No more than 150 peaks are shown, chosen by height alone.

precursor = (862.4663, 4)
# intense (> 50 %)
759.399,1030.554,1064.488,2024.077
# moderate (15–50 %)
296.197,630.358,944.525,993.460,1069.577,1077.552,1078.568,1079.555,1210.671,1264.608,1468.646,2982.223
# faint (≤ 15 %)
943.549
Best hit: VSSPIEVKVEAAVNPSEDPQKVISAIENVIER
Confidence: 0.60
What each peak is: 630.358 is y5 | 759.399 is y6 | 1030.554 is y9 | 1210.671 is b12 | 2024.077 is y18

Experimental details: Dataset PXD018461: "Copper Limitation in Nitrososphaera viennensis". The specimen is from Nitrososphaera viennensis EN76. Experimental condition: strain: EN76; material: cells; treatment: copper limitation (TETA chelator); time: 13 days; extract: TRIzol protein extract. The peptides come from proteins digested with trypsin. Tandem mass spectra were obtained on Q Exactive Plus. These are deconvoluted peaks, so an ion of higher charge, the precursor included, can appear at its 1+ m/z.